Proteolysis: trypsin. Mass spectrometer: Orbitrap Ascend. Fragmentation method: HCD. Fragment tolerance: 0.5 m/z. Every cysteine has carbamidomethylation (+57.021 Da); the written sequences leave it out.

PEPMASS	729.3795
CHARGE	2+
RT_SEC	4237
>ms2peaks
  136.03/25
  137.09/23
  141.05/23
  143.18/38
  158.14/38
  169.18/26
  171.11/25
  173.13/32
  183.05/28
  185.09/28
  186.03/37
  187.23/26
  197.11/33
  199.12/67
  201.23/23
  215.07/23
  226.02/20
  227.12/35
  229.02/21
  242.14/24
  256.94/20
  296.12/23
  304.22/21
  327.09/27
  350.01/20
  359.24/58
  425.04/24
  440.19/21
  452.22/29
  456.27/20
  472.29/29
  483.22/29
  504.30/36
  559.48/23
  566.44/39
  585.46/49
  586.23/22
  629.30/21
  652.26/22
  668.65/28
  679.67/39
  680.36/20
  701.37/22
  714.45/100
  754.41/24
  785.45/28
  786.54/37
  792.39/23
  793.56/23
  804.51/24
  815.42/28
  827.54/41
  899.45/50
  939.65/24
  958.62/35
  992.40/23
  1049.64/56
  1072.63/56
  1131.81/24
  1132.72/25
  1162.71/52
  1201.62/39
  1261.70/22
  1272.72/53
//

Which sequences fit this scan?
NAAENMLEILGFK[Label:13C(6)15N(2)]
Certainty: near certain, 99%

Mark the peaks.
714.45 = y6; 359.24 = y3; 1072.63 = y9; 1272.72 = y11; 585.46 = y5; 827.54 = y7; 1201.62 = y10; 158.14 = a2; 186.03 = b2; 958.62 = y8; 483.22 = b5-NH3; 472.29 = y4; 169.18 = b2-NH3; 229.02 = a3

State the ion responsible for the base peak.
Assignment for m/z 714.45: y6, i.e. the last 6 residues (EILGFK), charge 1+.

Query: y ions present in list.
y3, y4, y5, y6, y7, y8, y9, y10 and y11.

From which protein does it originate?
Double-stranded RNA-binding protein Staufen homolog 1 (STAU1, O95793), residues 343 to 355.